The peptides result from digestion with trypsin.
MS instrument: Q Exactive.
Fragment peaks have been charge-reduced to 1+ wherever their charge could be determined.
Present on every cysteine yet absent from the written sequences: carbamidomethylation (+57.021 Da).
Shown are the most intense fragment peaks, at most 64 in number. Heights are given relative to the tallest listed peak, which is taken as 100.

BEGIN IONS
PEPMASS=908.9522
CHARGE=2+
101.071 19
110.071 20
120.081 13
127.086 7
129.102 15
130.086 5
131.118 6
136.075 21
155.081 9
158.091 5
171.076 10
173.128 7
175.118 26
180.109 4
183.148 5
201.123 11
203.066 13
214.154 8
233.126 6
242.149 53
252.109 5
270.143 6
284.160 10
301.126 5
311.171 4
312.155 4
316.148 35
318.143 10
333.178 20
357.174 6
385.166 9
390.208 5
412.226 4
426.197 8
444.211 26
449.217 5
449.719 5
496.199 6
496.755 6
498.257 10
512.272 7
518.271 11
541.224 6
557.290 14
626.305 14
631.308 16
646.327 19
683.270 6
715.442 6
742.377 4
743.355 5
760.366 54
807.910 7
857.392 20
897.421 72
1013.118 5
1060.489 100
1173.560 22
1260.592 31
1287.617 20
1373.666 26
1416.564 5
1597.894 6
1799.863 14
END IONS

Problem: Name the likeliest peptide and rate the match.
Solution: SDLQLSIYHNQQSQR
Certainty: confident, 99%
Alternative assignments: none close

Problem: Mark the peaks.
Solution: 1060.489 is y8 | 897.421 is y7 | 760.366 is y6 | 242.149 is int(LQ) | 316.148 is b3 | 1260.592 is y10 | 1373.666 is y11 | 444.211 is b4 | 175.118 is y1 | 1173.560 is y9 | 136.075 is immonium Y | 110.071 is immonium H | 101.071 is immonium Q | 646.327 is y5 | 557.290 is b5 | 626.305 is b6-H2O | 203.066 is b2 | 518.271 is y4 | 201.123 is int(LS) | 214.154 is int(LQ-CO) | 426.197 is b4-H2O | 807.910 is y13 2+ | 173.128 is int(LS-CO) | 357.174 is int(DLQ) | 301.126 is int(YH) | 252.109 is int(HN) | 743.355 is y6-NH3 | 158.091 is y1-NH3 | 390.208 is y3 | 449.719 is y7 2+ isotope | 449.217 is y7 2+ | 742.377 is y12-H2O 2+

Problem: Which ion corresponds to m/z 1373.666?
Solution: m/z 1373.666 is identified as y11, representing the last 11 residues (LSIYHNQQSQR), charge 1+.

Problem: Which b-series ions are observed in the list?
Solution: b2, b3, b4 and b5.

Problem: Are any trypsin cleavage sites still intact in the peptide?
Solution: No, none.